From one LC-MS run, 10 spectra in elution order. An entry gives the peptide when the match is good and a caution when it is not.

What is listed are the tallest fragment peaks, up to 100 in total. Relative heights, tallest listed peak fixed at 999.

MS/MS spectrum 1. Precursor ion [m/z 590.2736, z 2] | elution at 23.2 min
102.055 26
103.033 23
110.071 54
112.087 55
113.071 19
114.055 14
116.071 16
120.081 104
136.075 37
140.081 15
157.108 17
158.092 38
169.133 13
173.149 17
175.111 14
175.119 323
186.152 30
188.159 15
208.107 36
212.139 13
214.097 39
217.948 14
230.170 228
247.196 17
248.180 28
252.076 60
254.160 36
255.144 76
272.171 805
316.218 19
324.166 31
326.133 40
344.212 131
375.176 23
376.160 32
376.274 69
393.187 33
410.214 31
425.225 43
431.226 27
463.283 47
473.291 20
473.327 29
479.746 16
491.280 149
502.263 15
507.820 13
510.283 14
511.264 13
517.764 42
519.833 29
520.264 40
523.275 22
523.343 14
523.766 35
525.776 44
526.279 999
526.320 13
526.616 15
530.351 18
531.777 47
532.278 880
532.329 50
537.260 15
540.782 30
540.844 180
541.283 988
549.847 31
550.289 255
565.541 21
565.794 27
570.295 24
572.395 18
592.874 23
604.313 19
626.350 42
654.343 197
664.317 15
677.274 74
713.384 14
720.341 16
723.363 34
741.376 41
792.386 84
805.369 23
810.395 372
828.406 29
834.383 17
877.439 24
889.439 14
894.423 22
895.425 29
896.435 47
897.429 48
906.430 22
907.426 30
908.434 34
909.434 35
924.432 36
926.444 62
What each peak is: 112.087 = Imm-R-NH3 | 120.081 = Imm-F | 136.075 = Imm-Y | 157.108 = y1-H2O+ | 158.092 = y1-NH3+ | 175.119 = y1+ | 230.170 = whole tag | 254.160 = y2-H2O+ | 255.144 = y2-NH3+ | 272.171 = y2+ | 316.218 = a1+ | 344.212 = b1+ | 463.283 = a2+ | 491.280 = b2+ | 541.283 = precursor-H3PO4++ | 626.350 = a3+ | 654.343 = b3+ | 713.384 = a4+ | 723.363 = b4-H2O+ | 741.376 = b4+ | 810.395 = b5-H3PO4+
Candidate peptides:
* (+229.16)-NFYSS(+79.97)PR, 99%
Modified residues: a TMT 6/10/11-plex tag on the N-terminus and phosphorylation on S5 | Elemental formula: C47[13C]4H76N12[15N]O17P | Error: +0.2 ppm | Backbone bonds with an ion: 6 of 6 | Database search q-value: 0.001 | Taxon: Danio rerio

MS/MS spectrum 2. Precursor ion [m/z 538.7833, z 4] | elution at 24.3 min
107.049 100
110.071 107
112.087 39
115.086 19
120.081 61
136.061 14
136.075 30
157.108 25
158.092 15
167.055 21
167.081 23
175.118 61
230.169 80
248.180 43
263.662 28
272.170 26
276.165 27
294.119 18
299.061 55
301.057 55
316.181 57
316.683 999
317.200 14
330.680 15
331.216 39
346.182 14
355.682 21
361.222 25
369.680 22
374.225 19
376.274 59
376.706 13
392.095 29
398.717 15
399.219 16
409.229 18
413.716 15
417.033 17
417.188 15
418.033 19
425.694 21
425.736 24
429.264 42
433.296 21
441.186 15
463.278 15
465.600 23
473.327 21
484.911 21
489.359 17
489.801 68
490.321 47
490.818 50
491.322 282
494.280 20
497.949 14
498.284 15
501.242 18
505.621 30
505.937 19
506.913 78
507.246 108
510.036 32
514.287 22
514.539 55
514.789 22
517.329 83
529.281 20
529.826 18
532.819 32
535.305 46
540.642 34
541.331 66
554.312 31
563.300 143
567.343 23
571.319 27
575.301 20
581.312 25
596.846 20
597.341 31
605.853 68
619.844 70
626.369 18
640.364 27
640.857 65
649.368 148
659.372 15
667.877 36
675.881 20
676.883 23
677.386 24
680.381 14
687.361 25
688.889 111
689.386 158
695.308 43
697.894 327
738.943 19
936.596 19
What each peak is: 112.087 = Imm-R-NH3 | 136.075 = Imm-Y | 157.108 = y1-H2O+ | 158.092 = y1-NH3+ | 175.118 = y1+ | 230.169 = whole tag | 272.170 = y2+ | 331.216 = b1+ | 361.222 = y9+++ | 465.600 = y12+++ | 494.280 = b2+ | 497.949 = y13+++ | 498.284 = y13+++ M+1 | 514.287 = precursor-H3PO4++++ | 532.819 = y9-NH3++ | 541.331 = y9++ | 563.300 = b3-H3PO4+ | 596.846 = y10-H2O++ | 597.341 = y10-NH3++ | 605.853 = y10++ | 626.369 = y5+ | 640.364 = y11-H2O++ | 640.857 = y11-NH3++ | 649.368 = y11++ | 688.889 = y12-H2O++ | 689.386 = y12-NH3++ | 697.894 = y12++
Candidate peptides:
* (+229.16)-TYS(+79.97)PPSETVVRPTRPR, 85%
* (+229.16)-TYSPPS(+79.97)ETVVRPTRPR, 15%
Modified residues: a TMT 6/10/11-plex tag on the N-terminus and phosphorylation on S3 | Elemental formula: C88[13C]4H152N26[15N]O30P | Error: +0.0 ppm | Backbone bonds with an ion: 10 of 15 | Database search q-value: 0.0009 | Taxon: Danio rerio

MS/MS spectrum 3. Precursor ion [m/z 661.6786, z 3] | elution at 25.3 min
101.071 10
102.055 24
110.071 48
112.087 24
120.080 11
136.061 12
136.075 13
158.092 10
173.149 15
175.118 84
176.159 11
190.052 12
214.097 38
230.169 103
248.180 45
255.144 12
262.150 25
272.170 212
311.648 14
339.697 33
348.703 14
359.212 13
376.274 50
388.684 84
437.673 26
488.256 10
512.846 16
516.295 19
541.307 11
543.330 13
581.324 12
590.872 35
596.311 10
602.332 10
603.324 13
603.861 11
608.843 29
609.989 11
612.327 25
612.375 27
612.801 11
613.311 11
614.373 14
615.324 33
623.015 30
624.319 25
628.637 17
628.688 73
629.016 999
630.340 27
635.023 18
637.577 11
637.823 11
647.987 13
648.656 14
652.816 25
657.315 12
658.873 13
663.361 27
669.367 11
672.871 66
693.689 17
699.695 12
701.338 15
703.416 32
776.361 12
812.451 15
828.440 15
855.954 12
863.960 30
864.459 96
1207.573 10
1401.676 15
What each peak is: 101.071 = Imm-Q | 102.055 = Imm-E | 112.087 = Imm-R-NH3 | 158.092 = y1-NH3+ | 175.118 = y1+ | 230.169 = whole tag | 262.150 = y2+ | 359.212 = b1+ | 488.256 = b2+ | 541.307 = y5-H3PO4+ | 608.843 = b6++ | 629.016 = precursor-H3PO4+++ | 669.367 = y6-H3PO4+ | 672.871 = b7++ | 812.451 = b10-H3PO4++
Candidate peptides:
* (+229.16)-EELEK(+229.16)EQPIS(+79.97)SR, 98%
Modified residues: a TMT 6/10/11-plex tag on the N-terminus, a TMT 6/10/11-plex tag on K5 and phosphorylation on S10 | Elemental formula: C76[13C]8H142N19[15N]2O31P | Error: +0.6 ppm | Backbone bonds with an ion: 6 of 11 | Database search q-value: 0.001 | Taxon: Danio rerio

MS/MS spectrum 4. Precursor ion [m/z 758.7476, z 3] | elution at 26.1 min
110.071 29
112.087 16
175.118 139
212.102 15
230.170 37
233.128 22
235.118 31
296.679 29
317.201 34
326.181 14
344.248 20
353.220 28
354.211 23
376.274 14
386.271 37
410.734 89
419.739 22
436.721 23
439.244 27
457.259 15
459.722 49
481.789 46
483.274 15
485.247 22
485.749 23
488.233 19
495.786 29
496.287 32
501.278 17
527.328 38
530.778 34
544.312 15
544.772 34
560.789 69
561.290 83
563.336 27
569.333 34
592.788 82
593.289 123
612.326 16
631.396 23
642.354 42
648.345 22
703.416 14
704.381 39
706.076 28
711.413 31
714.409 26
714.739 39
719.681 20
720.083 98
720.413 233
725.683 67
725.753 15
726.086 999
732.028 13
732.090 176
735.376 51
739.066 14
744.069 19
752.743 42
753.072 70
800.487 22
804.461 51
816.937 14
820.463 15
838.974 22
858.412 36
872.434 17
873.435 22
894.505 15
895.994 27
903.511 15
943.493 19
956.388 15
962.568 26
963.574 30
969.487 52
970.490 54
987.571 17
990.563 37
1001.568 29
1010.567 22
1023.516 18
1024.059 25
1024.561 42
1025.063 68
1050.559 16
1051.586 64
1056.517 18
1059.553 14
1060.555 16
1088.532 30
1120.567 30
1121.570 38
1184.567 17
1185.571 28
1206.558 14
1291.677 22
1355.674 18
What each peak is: 112.087 = Imm-R-NH3 | 175.118 = y1+ | 230.170 = whole tag | 354.211 = y3-NH3+ | 386.271 = b1+ | 563.336 = b8-H3PO4++ | 569.333 = b3-H3PO4+ | 612.326 = b8++ | 642.354 = y6+ | 703.416 = y13++ | 726.086 = precursor-H3PO4+++ | 752.743 = precursor-H2O+++ | 753.072 = precursor-NH3+++ | 804.461 = y15++ | 816.937 = b12++ | 838.974 = y16-H3PO4++ | 895.994 = y17-H3PO4++ | 903.511 = b15-H3PO4++ | 943.493 = b15-H2O++ | 1001.568 = b17-H3PO4++ | 1050.559 = b17++ | 1051.586 = y10+
Candidate peptides:
* (+229.16)-RNS(+79.97)TTVVRPNVVPSSPVR, 80%

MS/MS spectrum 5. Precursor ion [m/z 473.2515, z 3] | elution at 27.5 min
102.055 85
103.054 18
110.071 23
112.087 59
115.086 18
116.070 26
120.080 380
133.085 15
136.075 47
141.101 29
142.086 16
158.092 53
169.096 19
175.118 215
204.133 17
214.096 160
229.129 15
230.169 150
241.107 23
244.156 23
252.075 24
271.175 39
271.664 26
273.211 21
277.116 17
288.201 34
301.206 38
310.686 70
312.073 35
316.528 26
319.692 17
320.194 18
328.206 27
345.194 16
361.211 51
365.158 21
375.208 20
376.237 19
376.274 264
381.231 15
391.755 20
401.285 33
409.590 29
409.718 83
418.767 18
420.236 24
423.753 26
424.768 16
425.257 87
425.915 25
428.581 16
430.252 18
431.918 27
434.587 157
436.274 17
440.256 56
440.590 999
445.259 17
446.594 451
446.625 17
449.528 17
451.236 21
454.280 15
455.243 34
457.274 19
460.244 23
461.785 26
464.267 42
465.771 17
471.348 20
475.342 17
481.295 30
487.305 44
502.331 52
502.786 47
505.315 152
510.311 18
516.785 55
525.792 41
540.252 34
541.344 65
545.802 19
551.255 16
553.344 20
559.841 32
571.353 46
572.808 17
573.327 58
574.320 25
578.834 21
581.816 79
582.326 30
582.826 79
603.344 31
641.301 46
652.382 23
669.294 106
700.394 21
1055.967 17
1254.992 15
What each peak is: 102.055 = Imm-E | 112.087 = Imm-R-NH3 | 136.075 = Imm-Y | 158.092 = y1-NH3+ | 175.118 = y1+ | 230.169 = whole tag | 271.175 = y2-NH3+ | 273.211 = a1+ | 288.201 = y2+ | 301.206 = b1+ | 310.686 = b3++ | 375.208 = b4++ | 401.285 = y3+ | 409.718 = b5-H3PO4++ | 436.274 = a2+ | 440.590 = precursor-H3PO4+++ | 460.244 = b6-H3PO4++ | 464.267 = b2+ | 502.331 = y4+ | 516.785 = b7-H3PO4++ | 571.353 = y5-H3PO4+ | 573.327 = b8-H3PO4++ | 603.344 = b3-NH3+ | 700.394 = y6-H3PO4+
Candidate peptides:
* (+229.16)-AYRES(+79.97)TLLR, 99%
Modified residues: a TMT 6/10/11-plex tag on the N-terminus and phosphorylation on S5 | Elemental formula: C56[13C]4H102N16[15N]O20P | Error: -0.2 ppm | Backbone bonds with an ion: 8 of 8 | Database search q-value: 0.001 | Taxon: Danio rerio

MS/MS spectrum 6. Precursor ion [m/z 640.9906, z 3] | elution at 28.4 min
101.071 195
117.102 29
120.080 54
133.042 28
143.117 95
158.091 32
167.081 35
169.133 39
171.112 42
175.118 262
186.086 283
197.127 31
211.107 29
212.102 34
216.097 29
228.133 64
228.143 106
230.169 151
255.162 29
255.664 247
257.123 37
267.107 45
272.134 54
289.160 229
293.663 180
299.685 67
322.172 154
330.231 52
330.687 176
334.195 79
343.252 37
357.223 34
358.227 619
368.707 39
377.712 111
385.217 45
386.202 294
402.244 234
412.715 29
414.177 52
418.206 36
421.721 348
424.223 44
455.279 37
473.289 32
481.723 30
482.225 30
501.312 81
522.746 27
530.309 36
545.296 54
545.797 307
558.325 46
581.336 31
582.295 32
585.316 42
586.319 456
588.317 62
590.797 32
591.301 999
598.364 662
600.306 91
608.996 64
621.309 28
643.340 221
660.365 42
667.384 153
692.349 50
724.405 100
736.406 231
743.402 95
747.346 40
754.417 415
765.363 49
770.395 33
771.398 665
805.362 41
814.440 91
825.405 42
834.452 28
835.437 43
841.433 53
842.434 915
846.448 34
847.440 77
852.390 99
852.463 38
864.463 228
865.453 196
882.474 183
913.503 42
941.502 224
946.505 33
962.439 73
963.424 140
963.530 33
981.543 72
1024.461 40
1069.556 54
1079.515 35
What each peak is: 101.071 = Imm-Q | 143.117 = internal AV-CO | 158.091 = y1-NH3+ | 169.133 = internal PV-CO | 171.112 = internal AV | 175.118 = y1+ | 186.086 = internal GQ | 197.127 = internal PV | 216.097 = internal QS | 228.133 = internal VQ | 230.169 = whole tag | 257.123 = internal GQA | 272.134 = y2-NH3+ | 289.160 = y2+ | 299.685 = y5++ | 330.231 = a1+ | 334.195 = y6-H3PO4++ | 358.227 = b1+ | 377.712 = y7-H3PO4++ | 385.217 = y3-NH3+ | 386.202 = internal AVQS | 402.244 = y3+ | 414.177 = internal PMGQ | 455.279 = b2+ | 481.723 = y8-H2O++ | 482.225 = y8-H2O++ M+1 | 501.312 = y4+ | 558.325 = a3+ | 581.336 = y5-NH3+ | 586.319 = b3+ | 598.364 = y5+ | 643.340 = b4+ | 667.384 = y6-H3PO4+ | 743.402 = a5+ | 747.346 = y6-H2O+ | 754.417 = y7-H3PO4+ | 765.363 = y6+ | 771.398 = b5+ | 814.440 = a6+ | 825.405 = b6-NH3+ | 842.434 = b6+ | 852.390 = y7+ | 882.474 = y8-H3PO4+ | 913.503 = a7+ | 941.502 = b7+ | 962.439 = y8-H2O+ | 963.424 = y8-NH3+ | 981.543 = y9-H3PO4+ | 1069.556 = b8+ | 1079.515 = y9+
Candidate peptides:
* (+229.16)-QPMGQAVQSS(+79.97)PVLNR, 99%
Modified residues: a TMT 6/10/11-plex tag on the N-terminus and phosphorylation on S10 | Elemental formula: C75[13C]4H135N23[15N]O27PS | Error: +0.4 ppm | Backbone bonds with an ion: 14 of 14 | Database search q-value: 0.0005 | Taxon: Danio rerio

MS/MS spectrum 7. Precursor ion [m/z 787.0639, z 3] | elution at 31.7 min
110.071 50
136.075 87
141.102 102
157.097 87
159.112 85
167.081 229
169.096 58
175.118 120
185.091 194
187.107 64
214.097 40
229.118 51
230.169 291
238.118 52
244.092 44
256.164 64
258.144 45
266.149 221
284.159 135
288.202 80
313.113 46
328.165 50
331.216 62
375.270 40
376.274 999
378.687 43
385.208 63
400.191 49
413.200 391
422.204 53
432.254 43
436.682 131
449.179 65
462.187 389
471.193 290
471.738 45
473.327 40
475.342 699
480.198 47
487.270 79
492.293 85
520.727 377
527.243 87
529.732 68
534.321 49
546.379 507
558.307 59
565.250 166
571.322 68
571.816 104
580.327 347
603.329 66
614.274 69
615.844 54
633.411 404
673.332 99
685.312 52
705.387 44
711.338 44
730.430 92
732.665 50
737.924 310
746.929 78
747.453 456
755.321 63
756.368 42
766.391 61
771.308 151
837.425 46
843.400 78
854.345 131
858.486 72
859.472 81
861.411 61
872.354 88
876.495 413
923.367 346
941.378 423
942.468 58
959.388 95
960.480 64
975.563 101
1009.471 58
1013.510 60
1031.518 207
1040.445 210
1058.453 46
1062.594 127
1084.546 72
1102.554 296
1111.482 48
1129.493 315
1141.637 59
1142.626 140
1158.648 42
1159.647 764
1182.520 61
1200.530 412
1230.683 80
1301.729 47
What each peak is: 141.102 = internal AP-CO | 157.097 = internal PS-CO | 159.112 = internal SV-CO | 167.081 = internal PS-H2O | 169.096 = internal AP | 185.091 = internal PS | 187.107 = internal SV | 229.118 = internal VE | 230.169 = whole tag | 244.092 = internal EN | 258.144 = internal SVA | 266.149 = internal PSV-H2O | 284.159 = internal PSV | 331.216 = b1+ | 376.274 = y1+ | 413.200 = internal PSVE | 475.342 = y2+ | 487.270 = b3-H3PO4+ | 527.243 = internal PSVEN | 546.379 = y3+ | 558.307 = b4-H3PO4+ | 571.322 = y9-H2O++ | 571.816 = y9-NH3++ | 580.327 = y9++ | 614.274 = internal PSVENS | 615.844 = y10++ | 633.411 = y4+ | 673.332 = b5-H3PO4+ | 730.430 = y5-NH3+ | 747.453 = y5+ | 771.308 = b5+ | 854.345 = b6-H2O+ | 858.486 = y6-H2O+ | 859.472 = y6-NH3+ | 861.411 = b7-H3PO4+ | 872.354 = b6+ | 876.495 = y6+ | 941.378 = b7-H2O+ | 959.388 = b7+ | 960.480 = b8-H3PO4+ | 975.563 = y7+ | 1031.518 = b9-H3PO4+ | 1040.445 = b8-H2O+ | 1058.453 = b8+ | 1062.594 = y8+ | 1102.554 = b10-H3PO4+ | 1111.482 = b9-H2O+ | 1129.493 = b9+ | 1141.637 = y9-H2O+ | 1142.626 = y9-NH3+ | 1159.647 = y9+ | 1182.520 = b10-H2O+ | 1200.530 = b10+ | 1230.683 = y10+ | 1301.729 = y11+
Candidate peptides:
* (+229.16)-TSS(+79.97)ADTSVAAPSVENSAVK(+229.16), 50%
* (+229.16)-TS(+79.97)SADTSVAAPSVENSAVK(+229.16), 50%
Taxon: Danio rerio

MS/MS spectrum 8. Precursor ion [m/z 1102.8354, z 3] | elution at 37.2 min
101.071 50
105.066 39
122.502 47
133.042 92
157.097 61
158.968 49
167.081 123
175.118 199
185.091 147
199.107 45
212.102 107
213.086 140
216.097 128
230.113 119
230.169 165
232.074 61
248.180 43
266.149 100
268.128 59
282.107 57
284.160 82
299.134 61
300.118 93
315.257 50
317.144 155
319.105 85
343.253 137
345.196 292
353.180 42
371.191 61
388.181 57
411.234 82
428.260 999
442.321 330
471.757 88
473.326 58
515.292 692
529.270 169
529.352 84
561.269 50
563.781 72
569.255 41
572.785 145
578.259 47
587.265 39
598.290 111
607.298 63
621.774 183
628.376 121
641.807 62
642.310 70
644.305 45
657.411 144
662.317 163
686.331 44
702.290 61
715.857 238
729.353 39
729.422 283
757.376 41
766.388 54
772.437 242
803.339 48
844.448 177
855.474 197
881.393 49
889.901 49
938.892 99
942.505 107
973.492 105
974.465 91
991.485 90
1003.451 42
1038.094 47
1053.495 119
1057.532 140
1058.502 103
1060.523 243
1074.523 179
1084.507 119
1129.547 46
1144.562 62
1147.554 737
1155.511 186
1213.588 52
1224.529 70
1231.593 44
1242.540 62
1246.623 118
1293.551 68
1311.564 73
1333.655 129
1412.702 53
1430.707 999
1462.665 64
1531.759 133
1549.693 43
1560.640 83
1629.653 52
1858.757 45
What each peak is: 101.071 = Imm-Q | 133.042 = Imm-C(cam) | 157.097 = internal GV | 167.081 = internal PS-H2O | 175.118 = y1+ | 185.091 = internal PS | 199.107 = internal TP | 212.102 = internal QT-H2O | 216.097 = internal SQ | 230.113 = internal QT | 230.169 = whole tag | 232.074 = internal C(+57.02)A | 266.149 = internal PSV-H2O | 284.160 = internal PSV | 299.134 = internal SQT-H2O | 315.257 = a1+ | 317.144 = internal SQT | 319.105 = internal SC(+57.02)A | 343.253 = b1+ | 371.191 = internal PSVS | 388.181 = internal ASQT | 411.234 = y4-NH3+ | 428.260 = y4+ | 442.321 = b2+ | 515.292 = y5+ | 529.352 = b3+ | 587.265 = internal PSVSSE | 628.376 = y6+ | 657.411 = b4+ | 715.857 = y14++ | 729.422 = y7+ | 757.376 = y15-H2O++ | 766.388 = y15++ | 772.437 = b5+ | 844.448 = y8+ | 855.474 = b6-H3PO4+ | 942.505 = b7-H3PO4+ | 973.492 = y9+ | 1057.532 = b8-H3PO4+ | 1060.523 = y10+ | 1129.547 = y11-H2O+ | 1144.562 = b9-H3PO4+ | 1147.554 = y11+ | 1155.511 = b8+ | 1224.529 = b9-H2O+ | 1231.593 = b10-H3PO4+ | 1242.540 = b9+ | 1246.623 = y12+ | 1311.564 = b10-H2O+ | 1333.655 = y13+ | 1412.702 = y14-H2O+ | 1430.707 = y14+ | 1462.665 = b12-H3PO4+ | 1531.759 = y15+ | 1549.693 = b13-H3PO4+ | 1560.640 = b12+ | 1629.653 = b13-H2O+ | 1858.757 = b15-H2O+
Candidate peptides:
* (+229.16)-LVSQDT(+79.97)SDSSC(+57.02)ASQTPSVSSEDTLSPGVR, 65%
* (+229.16)-LVSQDTS(+79.97)DSSC(+57.02)ASQTPSVSSEDTLSPGVR, 35%
Taxon: Danio rerio

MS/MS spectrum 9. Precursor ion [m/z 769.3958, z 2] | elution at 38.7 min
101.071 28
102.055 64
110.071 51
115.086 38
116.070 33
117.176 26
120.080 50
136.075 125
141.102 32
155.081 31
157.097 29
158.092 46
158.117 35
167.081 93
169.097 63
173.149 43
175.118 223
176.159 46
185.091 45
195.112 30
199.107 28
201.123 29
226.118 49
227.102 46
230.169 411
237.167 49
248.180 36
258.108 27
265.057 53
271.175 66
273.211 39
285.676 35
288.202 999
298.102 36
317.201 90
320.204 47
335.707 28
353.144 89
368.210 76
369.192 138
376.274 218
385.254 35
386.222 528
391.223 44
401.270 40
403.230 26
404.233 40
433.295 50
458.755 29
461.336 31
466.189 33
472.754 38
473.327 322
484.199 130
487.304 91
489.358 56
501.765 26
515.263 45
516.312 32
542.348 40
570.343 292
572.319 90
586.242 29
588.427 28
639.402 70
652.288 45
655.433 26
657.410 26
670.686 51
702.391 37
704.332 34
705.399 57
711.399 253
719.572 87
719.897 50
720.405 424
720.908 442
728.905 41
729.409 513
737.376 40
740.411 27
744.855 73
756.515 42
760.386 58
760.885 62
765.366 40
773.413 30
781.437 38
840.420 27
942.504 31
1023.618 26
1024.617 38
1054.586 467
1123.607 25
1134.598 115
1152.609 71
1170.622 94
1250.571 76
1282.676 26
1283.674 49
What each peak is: 101.071 = Imm-Q | 102.055 = Imm-E | 158.092 = y1-NH3+ | 175.118 = y1+ | 230.169 = whole tag | 271.175 = y2-NH3+ | 288.202 = y2+ | 317.201 = b1+ | 386.222 = b2-H3PO4+ | 403.230 = y3+ | 466.189 = b2-H2O+ | 484.199 = b2+ | 516.312 = y4+ | 652.288 = b4+ | 720.405 = precursor-H3PO4++ | 720.908 = precursor-H3PO4++ M+1 | 737.376 = a5+ | 760.386 = precursor-H2O++ | 760.885 = precursor-NH3++ | 765.366 = b5+ | 773.413 = y6+ | 1054.586 = y9+ | 1123.607 = y10-H3PO4+ | 1152.609 = b9-H3PO4+ | 1250.571 = b9+
Candidate peptides:
* (+229.16)-SS(+79.97)PALQELDLR, 99%
Modified residues: a TMT 6/10/11-plex tag on the N-terminus and phosphorylation on S2 | Elemental formula: C60[13C]4H110N16[15N]O24P | Error: +1.2 ppm | Backbone bonds with an ion: 8 of 10 | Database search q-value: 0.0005 | Taxon: Danio rerio

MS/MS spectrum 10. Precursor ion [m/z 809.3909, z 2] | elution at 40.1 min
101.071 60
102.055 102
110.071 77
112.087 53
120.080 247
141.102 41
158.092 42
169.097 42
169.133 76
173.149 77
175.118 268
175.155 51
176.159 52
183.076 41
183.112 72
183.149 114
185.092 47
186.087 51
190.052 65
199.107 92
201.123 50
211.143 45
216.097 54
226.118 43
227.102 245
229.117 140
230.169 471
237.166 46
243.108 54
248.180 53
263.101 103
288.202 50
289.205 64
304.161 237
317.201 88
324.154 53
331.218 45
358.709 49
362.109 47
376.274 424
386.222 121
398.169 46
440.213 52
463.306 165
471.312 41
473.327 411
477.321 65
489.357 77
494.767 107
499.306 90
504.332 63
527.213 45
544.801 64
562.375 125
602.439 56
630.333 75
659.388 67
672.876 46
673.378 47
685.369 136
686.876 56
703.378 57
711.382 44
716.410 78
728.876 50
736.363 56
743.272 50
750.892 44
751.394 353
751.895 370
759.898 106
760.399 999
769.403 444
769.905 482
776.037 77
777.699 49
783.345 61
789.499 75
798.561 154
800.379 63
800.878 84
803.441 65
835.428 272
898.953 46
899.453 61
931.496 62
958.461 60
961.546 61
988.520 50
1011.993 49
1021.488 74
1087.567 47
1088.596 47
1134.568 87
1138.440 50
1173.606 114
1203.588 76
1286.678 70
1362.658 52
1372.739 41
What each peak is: 102.055 = Imm-E | 112.087 = Imm-R-NH3 | 120.080 = Imm-F | 158.092 = y1-NH3+ | 175.118 = y1+ | 230.169 = whole tag | 289.205 = a1+ | 304.161 = y2+ | 317.201 = b1+ | 386.222 = b2-H3PO4+ | 499.306 = b3-H3PO4+ | 685.369 = b5-H3PO4+ | 736.363 = y6+ | 760.399 = precursor-H3PO4++ | 783.345 = b5+ | 800.379 = precursor-H2O++ | 800.878 = precursor-NH3++ | 835.428 = y7+ | 988.520 = b8-H3PO4+ | 1021.488 = y9+ | 1134.568 = y10+ | 1203.588 = y11-H3PO4+
Candidate peptides:
* (+229.16)-SS(+79.97)LADVGFVEER, 98%
Modified residues: a TMT 6/10/11-plex tag on the N-terminus and phosphorylation on S2 | Elemental formula: C64[13C]4H110N16[15N]O26P | Error: +1.4 ppm | Backbone bonds with an ion: 7 of 11 | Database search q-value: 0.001 | Taxon: Danio rerio

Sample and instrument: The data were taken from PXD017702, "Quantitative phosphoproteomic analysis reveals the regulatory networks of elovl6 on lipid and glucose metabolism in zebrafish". Sample: Danio rerio. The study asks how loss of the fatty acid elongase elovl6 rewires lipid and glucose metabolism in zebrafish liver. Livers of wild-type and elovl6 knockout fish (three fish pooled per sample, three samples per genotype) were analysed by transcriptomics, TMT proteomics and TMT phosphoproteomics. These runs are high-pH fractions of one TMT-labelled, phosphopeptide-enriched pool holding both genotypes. The sample: material: liver; extract: IMAC phosphopeptide enrichment; tmt mix: wild type and elovl6 knockout livers. Proteolytic enzyme: trypsin. Data were collected with HCD fragmentation on Q Exactive Plus.